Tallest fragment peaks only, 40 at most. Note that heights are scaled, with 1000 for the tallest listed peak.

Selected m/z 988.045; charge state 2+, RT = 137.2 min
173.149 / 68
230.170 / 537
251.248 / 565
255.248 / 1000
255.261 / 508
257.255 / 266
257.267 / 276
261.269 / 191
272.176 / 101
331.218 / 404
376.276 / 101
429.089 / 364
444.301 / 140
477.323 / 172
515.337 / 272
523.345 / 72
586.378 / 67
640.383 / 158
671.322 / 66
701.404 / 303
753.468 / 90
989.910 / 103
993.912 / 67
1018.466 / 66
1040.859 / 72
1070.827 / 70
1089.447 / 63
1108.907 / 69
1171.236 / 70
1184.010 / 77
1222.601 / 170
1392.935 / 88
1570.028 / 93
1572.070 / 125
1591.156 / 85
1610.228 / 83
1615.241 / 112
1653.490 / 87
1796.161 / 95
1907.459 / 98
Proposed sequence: (+229.16)-TIAADFSATDIYTK(+229.16), 0.99
PTMs: a TMT 6/10/11-plex tag on the N-terminus and a TMT 6/10/11-plex tag on K14
Calculated monoisotopic mass: 1974.0716 Da
Share of listed intensity explained: 33%
Organism: Cyprinodon variegatus
Ions assigned:
376.276 → y1
477.323 → y2
640.383 → y3
753.468 → y4
331.218 → b1
444.301 → b2
515.337 → b3
586.378 → b4
701.404 → b5
1222.601 → b10
230.170 → tag ion

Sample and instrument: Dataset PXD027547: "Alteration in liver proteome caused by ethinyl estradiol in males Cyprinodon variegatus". Species of origin: Cyprinodon variegatus. Conditions of this sample: run type: fraction series; material: liver; sex: male; TMT mix: 5 ethinyl estradiol 100 ng/L pools and 5 solvent control (DMSO) pools; time: 7 days exposure. Digestion enzyme: trypsin. Spectrometer: LTQ Orbitrap Elite.